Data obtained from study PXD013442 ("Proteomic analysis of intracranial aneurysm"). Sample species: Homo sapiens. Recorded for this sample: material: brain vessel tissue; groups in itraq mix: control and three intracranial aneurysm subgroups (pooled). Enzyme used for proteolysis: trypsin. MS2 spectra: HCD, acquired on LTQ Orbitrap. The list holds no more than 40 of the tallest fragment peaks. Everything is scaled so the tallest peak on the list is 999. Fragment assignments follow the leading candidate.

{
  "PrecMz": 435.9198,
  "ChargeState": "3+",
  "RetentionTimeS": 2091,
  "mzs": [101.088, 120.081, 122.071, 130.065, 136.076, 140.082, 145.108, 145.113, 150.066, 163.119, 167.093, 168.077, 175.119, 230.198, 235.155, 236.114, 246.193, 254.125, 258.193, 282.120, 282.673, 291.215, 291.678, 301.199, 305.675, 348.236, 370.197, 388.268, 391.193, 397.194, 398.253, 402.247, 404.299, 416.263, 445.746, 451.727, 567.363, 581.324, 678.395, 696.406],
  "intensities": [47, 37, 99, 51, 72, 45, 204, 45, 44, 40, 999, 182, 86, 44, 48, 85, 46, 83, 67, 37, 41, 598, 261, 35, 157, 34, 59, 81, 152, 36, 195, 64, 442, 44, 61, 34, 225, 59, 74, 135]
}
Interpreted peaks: y1 291.215, y2 404.299, y3 567.363, intact tag 145.108, b3-H2O 398.253, b4^2 305.675, y4 696.406, internal-SH[+57.0215]-CO 254.125, a3 388.268, y4-H2O 678.395, immonium Y 136.076, b1 258.193, y5^2 445.746, b5^2 370.197, a1 230.198, b3 416.263, internal-SH[+57.0215] 282.120, b6^2 451.727
ID: [+144.1021]-LASH[+57.0215]EYLK[+144.1021]
Posterior probability: 90%
Lower-ranked matches: none found
Mods: an iTRAQ 4-plex tag on the N-terminus, carbamidomethylation on H4 and an iTRAQ 4-plex tag on K8; Explained intensity: 51%; Cleavages seen: 6 of 7; From protein: Lactadherin (MFGE8, Q08431); Position in protein: 149-156